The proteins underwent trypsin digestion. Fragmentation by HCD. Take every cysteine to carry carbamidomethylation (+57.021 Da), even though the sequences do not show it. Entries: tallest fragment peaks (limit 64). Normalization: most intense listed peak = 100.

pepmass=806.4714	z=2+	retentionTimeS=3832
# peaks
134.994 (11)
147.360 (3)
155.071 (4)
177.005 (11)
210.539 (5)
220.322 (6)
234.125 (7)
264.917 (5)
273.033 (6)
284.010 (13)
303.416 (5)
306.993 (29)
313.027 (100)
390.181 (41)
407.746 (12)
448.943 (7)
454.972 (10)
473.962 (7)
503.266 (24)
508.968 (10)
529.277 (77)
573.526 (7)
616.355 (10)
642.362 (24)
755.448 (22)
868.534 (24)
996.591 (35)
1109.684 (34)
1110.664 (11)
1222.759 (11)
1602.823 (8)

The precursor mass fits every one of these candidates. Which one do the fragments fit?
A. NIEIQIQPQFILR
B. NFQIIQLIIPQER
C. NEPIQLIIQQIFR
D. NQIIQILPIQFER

NFQIIQLIIPQER (B). Matches (b and y ions) = 0 for A, 10 for B, 0 for C and 0 for D.

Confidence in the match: confident
Assignments: 529.277 (y4+), 642.362 (y5+ +I), 755.448 (y6+ +I), 868.534 (y7+ +L), 996.591 (y8+ +Q), 1109.684 (y9+ +I), 1222.759 (y10+ +I), 390.181 (b3+ +NFQ), 503.266 (b4+ +I), 616.355 (b5+ +I), 234.125 (a2+)